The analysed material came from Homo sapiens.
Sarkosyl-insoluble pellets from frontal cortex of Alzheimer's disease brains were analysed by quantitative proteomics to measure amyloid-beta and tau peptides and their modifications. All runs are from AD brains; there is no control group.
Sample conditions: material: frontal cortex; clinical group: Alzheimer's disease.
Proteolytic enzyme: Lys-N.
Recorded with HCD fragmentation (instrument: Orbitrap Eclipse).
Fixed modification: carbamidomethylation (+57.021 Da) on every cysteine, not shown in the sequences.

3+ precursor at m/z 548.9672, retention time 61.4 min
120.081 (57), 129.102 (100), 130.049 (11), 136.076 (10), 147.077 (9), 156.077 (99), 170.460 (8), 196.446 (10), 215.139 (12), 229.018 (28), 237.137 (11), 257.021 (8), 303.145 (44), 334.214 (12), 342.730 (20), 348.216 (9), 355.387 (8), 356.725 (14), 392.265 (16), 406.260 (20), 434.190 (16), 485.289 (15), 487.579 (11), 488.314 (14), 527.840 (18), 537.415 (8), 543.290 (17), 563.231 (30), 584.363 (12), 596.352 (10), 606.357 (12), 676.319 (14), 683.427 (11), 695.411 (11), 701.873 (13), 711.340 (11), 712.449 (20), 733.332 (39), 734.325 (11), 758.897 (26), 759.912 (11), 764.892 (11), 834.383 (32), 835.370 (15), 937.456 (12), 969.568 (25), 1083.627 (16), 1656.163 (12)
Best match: KNIRTVVTGIEMFH
Estimated confidence: high
Monoisotopic mass: 1643.8817 Da
Mass error: -1.2 ppm
Bonds covered: 10 of 13
Protein match: Elongation factor Tu, mitochondrial (TUFM, P49411)
Residues: 300-313
Protein's organism: Homo sapiens
Order not shown by the fragments: I3-V6
Peak labels: 120.081 [immonium F]; 156.077 [y1]; 303.145 [y2]; 348.216 [b6-NH3²⁺]; 356.725 [b6²⁺]; 406.260 [b7²⁺]; 434.190 [y3]; 485.289 [b9²⁺]; 543.290 [p-NH3³⁺]; 563.231 [y4]; 596.352 [b5-NH3]; 606.357 [b11²⁺]; 676.319 [y5]; 695.411 [b6-NH3]; 701.873 [y12²⁺]; 712.449 [b6]; 733.332 [y6]; 758.897 [y13²⁺]; 834.383 [y7]; 969.568 [b9]